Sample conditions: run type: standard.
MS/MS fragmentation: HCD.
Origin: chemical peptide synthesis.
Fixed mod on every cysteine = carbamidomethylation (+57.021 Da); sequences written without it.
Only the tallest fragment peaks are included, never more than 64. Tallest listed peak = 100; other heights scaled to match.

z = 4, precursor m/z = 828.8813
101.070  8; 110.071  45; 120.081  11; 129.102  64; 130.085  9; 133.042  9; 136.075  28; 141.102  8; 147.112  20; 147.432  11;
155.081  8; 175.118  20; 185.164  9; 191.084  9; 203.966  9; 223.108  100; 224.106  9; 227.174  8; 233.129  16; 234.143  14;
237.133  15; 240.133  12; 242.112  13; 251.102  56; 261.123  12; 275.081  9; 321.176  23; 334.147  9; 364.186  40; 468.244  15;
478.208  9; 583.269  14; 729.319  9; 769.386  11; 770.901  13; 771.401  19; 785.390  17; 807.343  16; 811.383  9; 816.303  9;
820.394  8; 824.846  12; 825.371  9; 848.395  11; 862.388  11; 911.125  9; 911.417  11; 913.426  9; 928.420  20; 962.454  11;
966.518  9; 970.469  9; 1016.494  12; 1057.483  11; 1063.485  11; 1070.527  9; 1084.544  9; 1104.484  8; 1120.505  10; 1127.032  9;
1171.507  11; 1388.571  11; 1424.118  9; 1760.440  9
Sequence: SYLLVHQQTHAEEKPYGCNECGKDFSSK 90%
Modifications: only the fixed ones
Formula: C142H214N40O48S2
Error: -0.4 ppm
Order not fixed by the main ion series: S1-Y2, L4-K14, P15-Y16, G17-C18, N19-E20, C21-K23
Annotated peaks:
ion	m/z
imm(Q)	101.070
imm(H)	110.071
imm(F)	120.081
y1-H2O	129.102
y1-NH3	130.085
imm(C(cam))	133.042
imm(Y)	136.075
y1	147.112
a2	223.108
int LL	227.174
int PY-CO	233.129
y2	234.143
int VH	237.133
b2	251.102
int PY	261.123
int CN	275.081
y3	321.176
b3	364.186
y4	468.244
y5	583.269
y14²⁺	824.846
y8	928.420
y10	1171.507
y12	1388.571